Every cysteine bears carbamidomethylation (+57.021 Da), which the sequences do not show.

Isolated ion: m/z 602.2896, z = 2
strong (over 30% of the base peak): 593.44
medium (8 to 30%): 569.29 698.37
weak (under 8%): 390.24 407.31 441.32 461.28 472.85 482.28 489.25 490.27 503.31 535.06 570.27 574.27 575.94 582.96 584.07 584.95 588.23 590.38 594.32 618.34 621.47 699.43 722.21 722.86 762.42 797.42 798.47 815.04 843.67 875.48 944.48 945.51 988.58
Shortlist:
1) QMFVESSTFK 0.99
Modifications: none; Chemical formula: C54H82N12O17S; Calculated monoisotopic mass: 1202.5642 Da; Mass error: +0.4 ppm; Matched intensity: 79%; Observed mass: 1202.565 Da; Order not shown by the fragments: Q1-M2, S7-K10
Fragment matches: y8++ at 472.85, y4 at 482.28, b4-NH3 at 489.25, b4-NH3 isotope at 490.27, y5 at 569.29, y5 isotope at 570.27, precursor-H2O++ at 593.44, y6 at 698.37, y6 isotope at 699.43, b6 at 722.21, y7 at 797.42, y7 isotope at 798.47, y8 at 944.48, y8 isotope at 945.51

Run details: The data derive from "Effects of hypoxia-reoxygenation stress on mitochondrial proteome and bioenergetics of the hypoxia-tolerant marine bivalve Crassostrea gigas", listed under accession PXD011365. Species: Magallana gigas. The sample: material: gill mitochondria; extract: phosphoprotein-enriched mitochondrial proteins. Digested with trypsin. Frag. method: CID. The fragment scans are low resolution (about ±0.5 m/z).